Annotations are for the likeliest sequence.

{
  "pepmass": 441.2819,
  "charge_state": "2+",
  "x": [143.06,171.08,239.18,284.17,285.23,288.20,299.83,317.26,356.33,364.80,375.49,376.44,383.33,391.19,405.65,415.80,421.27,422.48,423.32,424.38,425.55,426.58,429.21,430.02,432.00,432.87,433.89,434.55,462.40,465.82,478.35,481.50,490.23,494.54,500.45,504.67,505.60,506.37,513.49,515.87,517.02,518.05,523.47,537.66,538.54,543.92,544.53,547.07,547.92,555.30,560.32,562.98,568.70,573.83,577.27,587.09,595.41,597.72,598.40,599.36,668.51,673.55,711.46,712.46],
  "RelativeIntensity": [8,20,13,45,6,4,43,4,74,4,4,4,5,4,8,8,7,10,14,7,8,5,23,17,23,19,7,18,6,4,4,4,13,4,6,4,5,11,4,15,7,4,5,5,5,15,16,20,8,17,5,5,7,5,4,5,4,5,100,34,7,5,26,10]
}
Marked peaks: y3 at 317.26, y6 at 598.40, y6^2+ at 299.83, y7 at 711.46, y7^2+ at 356.33, b2 at 171.08, b3 at 284.17, a2 at 143.06, y6 isotope at 599.36, y7 isotope at 712.46
Assignment: AVLPALAAR
Chance of being right: 0.98
Close rivals: -
Mass error: -0.2 ppm
Intensity explained: 45%
From protein: UDP-glucose:glycoprotein glucosyltransferase (CHLRE_05g233303v5, A0A2K3DRT8)
Location: 1658-1666
Taxon: Chlamydomonas reinhardtii
Observed mass: 880.549 Da

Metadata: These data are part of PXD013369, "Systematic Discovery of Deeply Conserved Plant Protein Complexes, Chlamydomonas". Taxonomy: Chlamydomonas reinhardtii. Co-fractionation mass spectrometry (CF-MS) of Chlamydomonas reinhardtii native protein extracts, used to find conserved plant protein complexes. Whole-organism extract of strain UTEX 90 was separated by size exclusion and by ion exchange chromatography. An attempted nuclear extract of the cell-wall-less strain UTEX 2337 was separated by size exclusion. Each fraction was analysed by LC-MS/MS. Sample conditions: run type: fraction series; strain: UTEX 2337 (cell wall-less); material: whole cells; extract: nuclear extract (CelLytic PN kit); method: size exclusion fractionation (BioSep-SEC-s4000), Orbitrap Fusion; fraction: 27. The protein sample was treated with trypsin for digestion. MS2 resolution: low (0.5 m/z tolerance).